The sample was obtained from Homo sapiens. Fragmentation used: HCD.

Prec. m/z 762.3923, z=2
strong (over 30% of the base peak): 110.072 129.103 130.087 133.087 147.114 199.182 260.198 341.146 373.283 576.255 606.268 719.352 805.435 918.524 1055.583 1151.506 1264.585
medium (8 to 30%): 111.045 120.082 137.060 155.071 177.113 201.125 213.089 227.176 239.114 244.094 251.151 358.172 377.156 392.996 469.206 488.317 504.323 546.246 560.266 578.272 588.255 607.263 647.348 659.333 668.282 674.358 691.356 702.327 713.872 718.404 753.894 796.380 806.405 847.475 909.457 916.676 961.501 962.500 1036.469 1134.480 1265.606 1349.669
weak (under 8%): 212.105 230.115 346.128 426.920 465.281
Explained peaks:
147.114,y1
260.198,y2
373.283,y3
488.317,y4
718.404,y6
805.435,y7
918.524,y8
1055.583,y9
713.872,y12^2
213.089,b2
341.146,b3
469.206,b4
606.268,b5
719.352,b6
1036.469,b9
1151.506,b10
576.255,b10^2
1264.585,b11
129.103,y1-H2O
130.087,y1-NH3
647.348,y11-H2O^2
588.255,b5-H2O
702.327,b6-NH3
1134.480,b10-NH3
578.272,a5
691.356,a6
199.182,internal LI-CO
201.125,internal LS
227.176,internal LI
244.094,internal DQ
251.151,internal HL
346.128,internal TED
110.072,immonium H
Possible sequences:
  PDQQHLSTEDLIK [confident]
Molecular formula: C65H106N18O24 | Mass error: +4.8 ppm | Bond coverage: 11 of 12 | Protein: Centrosomal protein of 76 kDa (CEP76, Q8TAP6)